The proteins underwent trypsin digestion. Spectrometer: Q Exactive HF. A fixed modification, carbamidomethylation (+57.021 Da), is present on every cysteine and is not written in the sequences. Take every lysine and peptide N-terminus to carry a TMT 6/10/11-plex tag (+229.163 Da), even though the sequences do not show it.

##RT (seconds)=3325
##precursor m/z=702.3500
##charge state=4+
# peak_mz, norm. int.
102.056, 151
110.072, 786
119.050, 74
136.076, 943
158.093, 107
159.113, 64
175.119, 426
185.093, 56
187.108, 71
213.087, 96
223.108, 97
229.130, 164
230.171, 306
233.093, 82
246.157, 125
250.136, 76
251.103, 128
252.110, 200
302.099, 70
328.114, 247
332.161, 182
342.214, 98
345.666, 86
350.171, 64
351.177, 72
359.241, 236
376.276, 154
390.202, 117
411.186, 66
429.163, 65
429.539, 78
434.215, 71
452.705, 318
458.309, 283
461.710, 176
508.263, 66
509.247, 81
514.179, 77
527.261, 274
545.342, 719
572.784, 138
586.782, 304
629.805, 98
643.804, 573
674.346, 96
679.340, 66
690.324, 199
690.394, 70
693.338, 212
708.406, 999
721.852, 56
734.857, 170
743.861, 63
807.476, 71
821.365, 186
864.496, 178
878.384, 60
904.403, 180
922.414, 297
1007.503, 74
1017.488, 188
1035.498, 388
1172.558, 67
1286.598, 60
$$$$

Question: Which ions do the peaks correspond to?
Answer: 175.119 y1, 246.157 y2, 359.241 y3, 458.309 y4, 545.342 y5, 708.406 y6, 807.476 y7, 864.496 y8, 390.202 b1, 527.261 b2, 690.324 b3, 345.666 b3++, 821.365 b4, 411.186 b4++, 922.414 b5, 461.710 b5++, 1035.498 b6, 1172.558 b7, 586.782 b7++, 1286.598 b8, 643.804 b8++, 429.539 b8+++, 693.338 b9++, 743.861 b10++, 158.093 y1-NH3, 229.130 y2-NH3, 342.214 y3-NH3, 690.394 y6-H2O, 509.247 b2-H2O, 904.403 b5-H2O, 452.705 b5-H2O++, 1017.488 b6-H2O, 734.857 b10-H2O++, 1007.503 a6, 159.113 internal-SV-CO, 185.093 internal-PD-CO, 187.108 internal-SV, 213.087 internal-PD, 223.108 internal-YS-CO, 233.093 internal-YS-H2O, 251.103 internal-YS, 252.110 internal-HN, 302.099 internal-DEG, 328.114 internal-PDD, 332.161 internal-VYS-H2O, 350.171 internal-VYS, 351.177 internal-HNV, 429.163 internal-TPDD, 514.179 internal-PDDEG, 102.056 imm E, 110.072 imm H, 136.076 imm Y, 230.171 cleaved tag

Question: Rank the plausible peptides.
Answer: CHYMTIHNVTPDDEGVYSVIAR
Probability correct: 0.90

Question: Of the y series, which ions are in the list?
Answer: y1, y2, y3, y4, y5, y6, y7 and y8.

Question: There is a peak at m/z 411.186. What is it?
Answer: The peak at m/z 411.186 comes from b4++, that is, the first 4 residues (CHYM), charge 2+.

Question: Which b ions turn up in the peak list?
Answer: b1, b2, b3, b4, b5, b6, b7, b8, b9 and b10.

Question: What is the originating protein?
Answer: Titin (Ttn, A2ASS6), residues 9775 to 9796.